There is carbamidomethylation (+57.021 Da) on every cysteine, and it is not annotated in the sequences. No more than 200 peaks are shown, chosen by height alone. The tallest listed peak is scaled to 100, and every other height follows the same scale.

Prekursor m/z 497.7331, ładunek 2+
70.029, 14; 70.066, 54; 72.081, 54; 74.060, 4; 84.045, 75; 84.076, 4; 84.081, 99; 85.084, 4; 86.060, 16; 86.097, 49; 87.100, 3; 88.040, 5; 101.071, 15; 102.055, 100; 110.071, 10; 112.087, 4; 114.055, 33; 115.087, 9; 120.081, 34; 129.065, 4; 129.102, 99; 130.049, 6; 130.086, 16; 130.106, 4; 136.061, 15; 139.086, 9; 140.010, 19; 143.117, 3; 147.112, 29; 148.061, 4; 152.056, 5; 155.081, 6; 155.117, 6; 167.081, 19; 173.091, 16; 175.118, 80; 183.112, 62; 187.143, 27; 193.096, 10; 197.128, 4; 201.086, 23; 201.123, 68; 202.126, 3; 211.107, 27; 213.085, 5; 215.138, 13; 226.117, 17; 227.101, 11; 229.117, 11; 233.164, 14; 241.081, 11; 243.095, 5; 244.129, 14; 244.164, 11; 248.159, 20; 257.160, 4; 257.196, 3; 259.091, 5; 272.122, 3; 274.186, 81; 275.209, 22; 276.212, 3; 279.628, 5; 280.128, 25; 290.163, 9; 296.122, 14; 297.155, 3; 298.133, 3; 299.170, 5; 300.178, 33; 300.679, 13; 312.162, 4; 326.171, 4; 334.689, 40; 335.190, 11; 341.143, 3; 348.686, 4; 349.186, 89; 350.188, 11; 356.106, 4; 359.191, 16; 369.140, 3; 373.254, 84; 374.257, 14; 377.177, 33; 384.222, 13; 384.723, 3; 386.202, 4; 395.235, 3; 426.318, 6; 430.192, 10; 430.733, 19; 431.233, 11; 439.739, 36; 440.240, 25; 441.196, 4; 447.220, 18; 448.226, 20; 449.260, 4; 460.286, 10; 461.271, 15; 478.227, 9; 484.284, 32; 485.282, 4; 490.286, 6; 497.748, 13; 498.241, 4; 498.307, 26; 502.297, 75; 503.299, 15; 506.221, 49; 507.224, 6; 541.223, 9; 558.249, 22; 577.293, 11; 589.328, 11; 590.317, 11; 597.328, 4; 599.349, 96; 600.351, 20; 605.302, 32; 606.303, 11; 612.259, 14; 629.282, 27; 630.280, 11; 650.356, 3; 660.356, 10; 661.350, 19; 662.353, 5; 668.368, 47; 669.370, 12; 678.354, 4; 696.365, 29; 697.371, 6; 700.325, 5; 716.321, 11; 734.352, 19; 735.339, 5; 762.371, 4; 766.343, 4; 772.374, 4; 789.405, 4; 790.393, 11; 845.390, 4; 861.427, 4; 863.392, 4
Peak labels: 175.12: y1 +R, 274.19: y2 +V, 373.25: y3 +V, 502.30: y4 +E, 599.35: y5 +P, 300.18: y5++, 766.34: y6 +S(+79.97), 229.12: b2 +EV, 257.16: y2-NH3, 484.28: y4-H2O, 668.37: y6-H3PO4, 334.69: y6-H3PO4++, 384.22: y7-H3PO4++, 211.11: b2-H2O, 102.06: a1, 201.12: a2, 326.17: internal-PEV, 70.07: P immonium, 72.08: V immonium, 84.05: E-H2O immonium, 112.09: R-NH3 immonium, 202.13: a2 isotope, 300.68: y5++ isotope, 335.19: y6-H3PO4++ isotope, 374.26: y3 isotope, 384.72: y7-H3PO4++ isotope, 503.30: y4 isotope, 600.35: y5 isotope, 669.37: y6-H3PO4 isotope
Match: EVS(+79.97)PEVVR - very high, 99%
PTMs: phosphorylation on S3
Calculated monoisotopic mass: 993.4532 Da
Residues the ladder does not order: E1-V2

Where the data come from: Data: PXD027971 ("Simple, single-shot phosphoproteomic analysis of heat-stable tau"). The study covers Macaca mulatta and Rattus norvegicus. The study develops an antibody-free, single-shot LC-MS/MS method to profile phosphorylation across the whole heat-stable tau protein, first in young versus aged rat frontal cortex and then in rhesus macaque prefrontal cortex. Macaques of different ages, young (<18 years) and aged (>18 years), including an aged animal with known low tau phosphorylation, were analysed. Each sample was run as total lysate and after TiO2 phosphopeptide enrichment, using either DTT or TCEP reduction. Sample details: material: dorsolateral prefrontal cortex; time: 19.5 years of age; age group: aged, low tau phosphorylation; extract: heat-stable fraction, TiO2 phosphopeptide enrichment. Proteins were digested with trypsin. Data were collected on Q Exactive.